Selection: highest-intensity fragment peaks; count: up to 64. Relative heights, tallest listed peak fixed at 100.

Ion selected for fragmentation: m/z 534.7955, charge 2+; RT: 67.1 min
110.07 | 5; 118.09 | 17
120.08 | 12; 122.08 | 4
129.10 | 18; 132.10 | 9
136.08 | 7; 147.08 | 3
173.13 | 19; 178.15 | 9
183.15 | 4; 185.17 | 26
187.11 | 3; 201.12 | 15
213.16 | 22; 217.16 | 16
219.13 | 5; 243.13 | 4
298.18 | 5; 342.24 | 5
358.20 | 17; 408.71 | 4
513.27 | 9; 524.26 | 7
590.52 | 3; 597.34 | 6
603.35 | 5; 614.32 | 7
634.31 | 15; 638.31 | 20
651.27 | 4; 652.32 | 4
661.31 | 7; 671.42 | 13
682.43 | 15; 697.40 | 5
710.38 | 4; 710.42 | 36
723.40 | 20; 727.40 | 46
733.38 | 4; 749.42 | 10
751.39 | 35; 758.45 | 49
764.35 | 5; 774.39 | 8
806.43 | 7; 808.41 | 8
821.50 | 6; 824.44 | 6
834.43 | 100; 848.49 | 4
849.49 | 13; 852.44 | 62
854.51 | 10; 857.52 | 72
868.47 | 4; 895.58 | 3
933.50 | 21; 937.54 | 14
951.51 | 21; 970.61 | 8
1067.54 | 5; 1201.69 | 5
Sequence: SLWHNITVV (secure)
Formula: C50H77N13O13; Calculated mass: 1067.5764 Da; Mass error: +0.1 ppm; Protein's organism: Homo sapiens; Neutral mass: 1067.576 Da
Assigned peaks:
118.09 → y1+
217.16 → y2+
868.47 → y7+
201.12 → b2+
524.26 → b4+
638.31 → b5+
751.39 → b6+
852.44 → b7+
951.51 → b8+
733.38 → b6-H2O+
834.43 → b7-H2O+
933.50 → b8-H2O+
173.13 → a2+
723.40 → a6+
824.44 → a7+
110.07 → imm. H

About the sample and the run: Species sampled: Homo sapiens. Experimental condition: strain: HCT116; material: colon cancer cells. No enzymatic digestion preceded the measurement of these peptides. MS/MS acquired on Orbitrap Fusion Lumos.